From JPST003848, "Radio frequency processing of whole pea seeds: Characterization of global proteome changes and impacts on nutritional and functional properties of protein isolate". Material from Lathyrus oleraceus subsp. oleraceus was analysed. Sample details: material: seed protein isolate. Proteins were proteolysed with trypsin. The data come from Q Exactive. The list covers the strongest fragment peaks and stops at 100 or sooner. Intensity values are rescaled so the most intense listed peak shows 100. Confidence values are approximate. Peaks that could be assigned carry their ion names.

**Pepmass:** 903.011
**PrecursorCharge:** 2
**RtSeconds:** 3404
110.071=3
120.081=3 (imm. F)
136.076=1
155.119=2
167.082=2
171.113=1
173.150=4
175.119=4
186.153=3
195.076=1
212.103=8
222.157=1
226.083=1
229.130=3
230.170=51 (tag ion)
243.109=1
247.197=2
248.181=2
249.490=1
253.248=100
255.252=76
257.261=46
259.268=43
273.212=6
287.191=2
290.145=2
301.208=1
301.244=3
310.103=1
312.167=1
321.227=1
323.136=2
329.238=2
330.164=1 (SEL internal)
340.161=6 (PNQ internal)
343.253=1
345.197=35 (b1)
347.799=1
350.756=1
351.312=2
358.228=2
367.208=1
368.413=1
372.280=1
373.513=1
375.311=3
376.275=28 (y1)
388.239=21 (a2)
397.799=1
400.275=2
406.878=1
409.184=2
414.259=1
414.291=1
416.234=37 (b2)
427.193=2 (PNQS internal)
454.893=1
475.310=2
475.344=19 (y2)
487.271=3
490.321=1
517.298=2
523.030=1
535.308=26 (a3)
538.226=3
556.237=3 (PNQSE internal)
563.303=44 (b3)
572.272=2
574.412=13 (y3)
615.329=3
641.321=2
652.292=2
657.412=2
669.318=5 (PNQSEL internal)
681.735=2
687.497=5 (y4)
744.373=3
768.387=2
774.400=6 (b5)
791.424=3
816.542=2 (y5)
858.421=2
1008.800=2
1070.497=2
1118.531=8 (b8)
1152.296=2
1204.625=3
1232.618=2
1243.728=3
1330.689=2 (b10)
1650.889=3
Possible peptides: {"(tmt)-DAFPNQSELVVK(tmt)": "almost certain, 99%"}
Monoisotopic mass: 1804.0136 Da; Intensity explained: 44%; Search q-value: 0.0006; Species: Pisum sativum; Neutral mass: 1804.007 Da